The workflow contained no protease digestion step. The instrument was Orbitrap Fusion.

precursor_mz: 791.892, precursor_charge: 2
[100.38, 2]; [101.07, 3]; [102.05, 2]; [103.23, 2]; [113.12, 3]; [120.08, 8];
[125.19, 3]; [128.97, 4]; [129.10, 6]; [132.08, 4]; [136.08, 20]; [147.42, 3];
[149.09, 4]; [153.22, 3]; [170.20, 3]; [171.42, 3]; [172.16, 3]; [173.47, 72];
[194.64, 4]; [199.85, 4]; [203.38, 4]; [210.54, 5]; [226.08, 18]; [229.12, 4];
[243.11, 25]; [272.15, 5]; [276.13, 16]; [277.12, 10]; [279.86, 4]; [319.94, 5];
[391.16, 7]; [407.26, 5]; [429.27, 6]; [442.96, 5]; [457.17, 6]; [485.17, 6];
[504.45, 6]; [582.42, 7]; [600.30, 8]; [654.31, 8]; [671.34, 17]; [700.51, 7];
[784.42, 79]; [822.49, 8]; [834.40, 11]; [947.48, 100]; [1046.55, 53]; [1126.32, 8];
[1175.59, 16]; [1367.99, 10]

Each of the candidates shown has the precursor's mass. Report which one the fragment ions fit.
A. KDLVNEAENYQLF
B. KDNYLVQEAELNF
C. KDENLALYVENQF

Choose C, KDENLALYVENQF. Looking at matched b and y ions, we get 0 for A, 0 for B and 6 for C.

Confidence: 99%
Annotated peaks:
101.07 → imm. Q
102.05 → imm. E
120.08 → imm. F
136.08 → imm. Y
229.12 → int VE
243.11 → int NQ
276.13 → y2-H2O+
277.12 → y2-NH3+
391.16 → y3-NH3+
600.30 → b5+
654.31 → b6-NH3+
671.34 → b6+
784.42 → b7+
947.48 → b8+
1046.55 → b9+
1175.59 → b10+